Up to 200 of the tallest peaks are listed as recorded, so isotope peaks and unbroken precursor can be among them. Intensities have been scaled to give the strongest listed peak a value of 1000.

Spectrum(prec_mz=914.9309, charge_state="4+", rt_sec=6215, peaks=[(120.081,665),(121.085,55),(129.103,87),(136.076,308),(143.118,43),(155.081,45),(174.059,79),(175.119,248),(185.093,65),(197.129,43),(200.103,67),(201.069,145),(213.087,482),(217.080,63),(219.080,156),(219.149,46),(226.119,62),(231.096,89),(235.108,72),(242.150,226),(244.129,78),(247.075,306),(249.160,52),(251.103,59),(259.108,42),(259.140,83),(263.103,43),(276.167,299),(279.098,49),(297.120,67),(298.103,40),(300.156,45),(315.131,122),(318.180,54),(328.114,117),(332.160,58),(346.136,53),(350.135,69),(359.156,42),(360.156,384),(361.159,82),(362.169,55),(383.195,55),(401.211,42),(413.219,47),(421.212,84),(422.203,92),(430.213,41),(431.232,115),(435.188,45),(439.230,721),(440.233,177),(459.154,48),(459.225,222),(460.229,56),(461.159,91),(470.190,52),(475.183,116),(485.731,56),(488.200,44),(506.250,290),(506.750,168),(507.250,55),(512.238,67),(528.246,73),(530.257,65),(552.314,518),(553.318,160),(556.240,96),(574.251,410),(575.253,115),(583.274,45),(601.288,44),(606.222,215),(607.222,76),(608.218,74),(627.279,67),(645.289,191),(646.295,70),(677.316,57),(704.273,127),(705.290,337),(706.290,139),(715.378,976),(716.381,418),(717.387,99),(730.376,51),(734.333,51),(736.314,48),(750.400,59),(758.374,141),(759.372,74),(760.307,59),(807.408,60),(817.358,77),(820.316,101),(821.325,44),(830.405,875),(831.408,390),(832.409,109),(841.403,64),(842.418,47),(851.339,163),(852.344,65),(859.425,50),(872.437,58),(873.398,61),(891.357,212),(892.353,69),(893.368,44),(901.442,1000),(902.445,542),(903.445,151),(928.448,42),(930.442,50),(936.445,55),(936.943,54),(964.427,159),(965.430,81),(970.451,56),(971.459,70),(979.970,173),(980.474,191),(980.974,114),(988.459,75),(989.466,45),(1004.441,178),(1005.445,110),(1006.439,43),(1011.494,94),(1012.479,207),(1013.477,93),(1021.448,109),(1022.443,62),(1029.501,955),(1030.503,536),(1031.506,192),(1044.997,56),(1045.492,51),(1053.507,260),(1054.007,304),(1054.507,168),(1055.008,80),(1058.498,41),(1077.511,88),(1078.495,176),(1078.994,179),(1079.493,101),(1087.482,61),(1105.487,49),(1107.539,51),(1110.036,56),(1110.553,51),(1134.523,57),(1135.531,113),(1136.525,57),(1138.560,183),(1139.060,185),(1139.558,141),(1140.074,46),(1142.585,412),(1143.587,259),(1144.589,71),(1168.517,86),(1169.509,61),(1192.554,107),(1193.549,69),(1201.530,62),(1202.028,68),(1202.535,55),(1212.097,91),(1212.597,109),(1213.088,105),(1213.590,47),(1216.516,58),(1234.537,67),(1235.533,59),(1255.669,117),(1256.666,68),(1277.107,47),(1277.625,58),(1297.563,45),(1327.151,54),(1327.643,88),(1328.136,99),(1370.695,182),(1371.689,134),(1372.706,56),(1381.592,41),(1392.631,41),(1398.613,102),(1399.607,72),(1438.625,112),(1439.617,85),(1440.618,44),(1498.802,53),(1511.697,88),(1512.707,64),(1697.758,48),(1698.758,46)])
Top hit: MDPDFVDALTEFGIFSEEDKDIIQADYLYTR
Probability: 99%
Calculated monoisotopic mass: 3655.6916 Da
Intensity explained: 76%
Bond coverage: 26 of 30
Species: Homo sapiens
Residues the ladder does not order: M1-D2, P3-D4, S16-E18
Fragment matches:
y7 901.442
y5 715.378
y8 1029.501
y6 830.405
y3 439.230
imm. F 120.081
y7 isotope 902.445
y8 isotope 1030.503
y4 552.314
int(DP) 213.087
y5 isotope 716.381
y9 1142.585
int(PDFVD) 574.251
y6 isotope 831.408
int(PDF) 360.156
b6 705.290
imm. Y 136.076
b2 247.075
y17²⁺ isotope 1054.007
y2 276.167
y8-H2O²⁺ 506.250
y17²⁺ 1053.507
y9 isotope 1143.587
y1 175.119
int(IQ) 242.150
int(PDFV) 459.225
b5 606.222
b8 891.357
y8-NH3 1012.479
y8 2nd isotope 1031.506
int(PDFVDA) 645.289
y16²⁺ isotope 980.474
y19²⁺ isotope 1139.060
y19²⁺ 1138.560
y11 1370.695
b9 1004.441
y3 isotope 440.233
y16²⁺ 979.970
y17²⁺ 2nd isotope 1054.507
y8-H2O²⁺ isotope 506.750
y4 isotope 553.318
a2 219.080
y7 2nd isotope 903.445
y19²⁺ 2nd isotope 1139.558
b6 isotope 706.290
y11 isotope 1371.689
int(QAD) 315.131
int(DPD) 328.114
y10 1255.669
int(DPDF) 475.183
int(PDFVD) isotope 575.253
y16²⁺ 2nd isotope 980.974
b13 1438.625
b9 isotope 1005.445
y20²⁺ isotope 1212.597
y6 2nd isotope 832.409
b7 820.316
y5 2nd isotope 717.387
y8-H2O 1011.494
y8-NH3 isotope 1013.477
y3-NH3 422.203
y20²⁺ 1212.097
int(TE) 231.096
b13 isotope 1439.617
y2-NH3 259.140
int(PDF) isotope 361.159
y17²⁺ 3rd isotope 1055.008
int(DK) 244.129
b5 isotope 607.222
int(FS) 235.108
y9 2nd isotope 1144.589
y16-NH3²⁺ 971.459
int(PDFVDA) isotope 646.295
b8 isotope 892.353
int(ADY) 350.135
b21²⁺ isotope 1202.028
y10 isotope 1256.666
int(QA) 200.103
b11 1234.537
int(DP-CO) 185.093
int(SE) 217.080
b21²⁺ 1201.530
b10-H2O 1087.482
y13²⁺ 807.408
int(DY-CO) 251.103
b11 isotope 1235.533
b11-H2O 1216.516
y17-NH3²⁺ 1044.997
int(PDFV) isotope 460.229
b21²⁺ 2nd isotope 1202.535
imm. F isotope 121.085
y8-H2O²⁺ 2nd isotope 507.250
int(DFV) 362.169
int(FGI) 318.180
y12 1498.802
y17-NH3²⁺ isotope 1045.492
b10 1105.487
int(DY) 279.098
b4 459.154
int(DAL) 300.156
int(TEFG) 435.188
b7 isotope 821.325
b13 2nd isotope 1440.618
int(EDKD) 488.200
int(DF) 263.103
int(DKD) 359.156
b12 1381.592

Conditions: The origin of the sample is Homo sapiens. Experimental condition: method: LC-MS/MS Q Exactive. The peptides result from digestion with trypsin. Precursors were fragmented using HCD.